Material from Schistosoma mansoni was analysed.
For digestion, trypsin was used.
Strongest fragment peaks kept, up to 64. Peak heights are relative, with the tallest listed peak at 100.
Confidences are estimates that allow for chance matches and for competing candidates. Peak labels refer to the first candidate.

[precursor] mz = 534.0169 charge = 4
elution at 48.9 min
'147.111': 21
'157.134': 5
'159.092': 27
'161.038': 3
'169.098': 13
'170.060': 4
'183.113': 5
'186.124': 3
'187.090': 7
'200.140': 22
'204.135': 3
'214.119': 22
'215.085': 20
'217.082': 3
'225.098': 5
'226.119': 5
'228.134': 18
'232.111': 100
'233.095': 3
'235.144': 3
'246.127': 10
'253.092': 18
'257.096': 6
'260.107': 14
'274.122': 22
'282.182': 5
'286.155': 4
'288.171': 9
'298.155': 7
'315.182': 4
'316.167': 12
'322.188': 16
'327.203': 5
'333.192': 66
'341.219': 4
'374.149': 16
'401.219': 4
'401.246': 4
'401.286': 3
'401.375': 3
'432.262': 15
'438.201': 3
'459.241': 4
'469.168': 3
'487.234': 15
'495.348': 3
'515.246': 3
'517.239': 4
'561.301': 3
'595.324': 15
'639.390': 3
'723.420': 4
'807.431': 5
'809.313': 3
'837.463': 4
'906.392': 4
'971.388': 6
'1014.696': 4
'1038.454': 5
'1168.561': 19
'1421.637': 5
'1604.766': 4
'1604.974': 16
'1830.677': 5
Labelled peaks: 147.11 y1, 333.19 y2, 432.26 y3, 595.32 y4, 723.42 y5, 837.46 y6, 1168.56 y9, 274.12 b2, 487.23 b4, 315.18 y2-18, 316.17 y2-17, 246.13 a2, 459.24 a4, 327.20 internal VNL, 341.22 internal NLI, 374.15 internal C[+57.0215]VN, 469.17 internal HSDE, 159.09 imm. W
Hits:
1. IC[+57.0215]VNLIDHSDENKYVWK, 0.99
Mods: carbamidomethylation on C2 | Elemental formula: C95H145N25O29S | Theoretical neutral mass: 2132.0361 Da | Precursor error: +1.1 ppm | Explained intensity: 39% | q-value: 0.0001 | Taxon: Schistosoma mansoni | Measured neutral mass: 2132.038 Da | Order not fixed by the main ion series: I1-C2, V3-N4, L5-H8, S9-E11